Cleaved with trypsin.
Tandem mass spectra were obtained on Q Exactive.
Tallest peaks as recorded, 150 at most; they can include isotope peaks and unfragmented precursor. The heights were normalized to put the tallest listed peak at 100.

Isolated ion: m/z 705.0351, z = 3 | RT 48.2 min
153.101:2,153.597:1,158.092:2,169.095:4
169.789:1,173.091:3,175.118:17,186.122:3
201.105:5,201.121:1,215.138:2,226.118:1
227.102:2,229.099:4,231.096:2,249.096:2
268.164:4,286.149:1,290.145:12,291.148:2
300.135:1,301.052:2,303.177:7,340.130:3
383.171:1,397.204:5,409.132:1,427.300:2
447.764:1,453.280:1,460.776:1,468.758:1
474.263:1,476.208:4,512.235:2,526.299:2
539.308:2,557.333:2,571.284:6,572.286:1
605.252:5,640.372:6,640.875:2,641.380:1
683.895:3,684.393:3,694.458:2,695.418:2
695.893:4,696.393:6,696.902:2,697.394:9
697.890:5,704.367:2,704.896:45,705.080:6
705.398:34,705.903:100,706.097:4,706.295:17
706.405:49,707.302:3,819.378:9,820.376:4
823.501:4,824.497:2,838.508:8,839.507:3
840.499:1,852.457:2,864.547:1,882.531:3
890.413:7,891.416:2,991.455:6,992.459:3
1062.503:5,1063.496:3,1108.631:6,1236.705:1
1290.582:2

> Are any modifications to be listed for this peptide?
No modifications to list.

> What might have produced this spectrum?
KIGKPAVEPMATALTEADDR
P(correct): 99%

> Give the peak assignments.
  158.09 y1-NH3
  169.10 int PA
  173.09 int AT
  175.12 y1
  186.12 int GK
  201.11 int PM-CO
  215.14 int LT
  227.10 int EP
  229.10 int PM
  231.10 int TE
  268.16 int PAV
  290.15 y2
  291.15 y2 13C
  300.14 int PMA
  397.20 int PAVE
  427.30 b4
  460.78 b9 2+
  476.21 y4
  526.30 b10 2+
  605.25 y5
  694.46 b7
  695.89 b14-NH3 2+
  696.39 b14-NH3 2+ 13C
  819.38 y7
  820.38 y7 13C
  823.50 b8
  824.50 b8 13C
  890.41 y8
  891.42 y8 13C
  991.46 y9
  992.46 y9 13C
  1062.50 y10
  1290.58 y12

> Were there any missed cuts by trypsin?
Count: 1. Location: after K1.

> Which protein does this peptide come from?
HEAT repeat domain-containing protein (NITMOv2_4495, A0A0K2GJ17), residues 186 to 205.